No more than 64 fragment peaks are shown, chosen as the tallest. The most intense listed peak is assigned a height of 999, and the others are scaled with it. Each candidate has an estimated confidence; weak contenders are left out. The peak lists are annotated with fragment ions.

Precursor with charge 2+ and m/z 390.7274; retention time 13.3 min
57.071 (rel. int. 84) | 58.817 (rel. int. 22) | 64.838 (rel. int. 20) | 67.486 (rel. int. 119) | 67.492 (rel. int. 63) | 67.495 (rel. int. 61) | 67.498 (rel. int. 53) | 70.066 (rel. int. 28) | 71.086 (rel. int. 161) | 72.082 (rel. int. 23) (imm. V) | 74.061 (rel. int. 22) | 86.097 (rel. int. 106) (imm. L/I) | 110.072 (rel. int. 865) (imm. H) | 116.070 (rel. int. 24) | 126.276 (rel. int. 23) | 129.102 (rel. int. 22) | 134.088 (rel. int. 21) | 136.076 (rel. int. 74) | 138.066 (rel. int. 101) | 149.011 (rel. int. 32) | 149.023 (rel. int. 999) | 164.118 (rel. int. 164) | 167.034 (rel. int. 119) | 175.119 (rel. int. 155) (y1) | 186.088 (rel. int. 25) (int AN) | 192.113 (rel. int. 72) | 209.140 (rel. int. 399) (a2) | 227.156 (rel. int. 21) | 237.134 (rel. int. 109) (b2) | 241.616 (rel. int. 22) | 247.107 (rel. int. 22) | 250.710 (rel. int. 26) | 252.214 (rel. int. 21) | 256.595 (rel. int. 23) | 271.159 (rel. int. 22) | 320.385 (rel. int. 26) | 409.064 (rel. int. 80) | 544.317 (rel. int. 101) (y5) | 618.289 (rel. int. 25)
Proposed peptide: HVANLAR [weak]

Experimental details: Source organism: Priestia megaterium NBRC 15308 = ATCC 14581. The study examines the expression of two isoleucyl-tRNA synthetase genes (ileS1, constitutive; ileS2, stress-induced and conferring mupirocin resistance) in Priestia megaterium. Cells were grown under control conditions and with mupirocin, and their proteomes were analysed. Experimental condition: strain: NBRC 15308 (ATCC 14581). The digestion used trypsin. The instrument used was Q Exactive.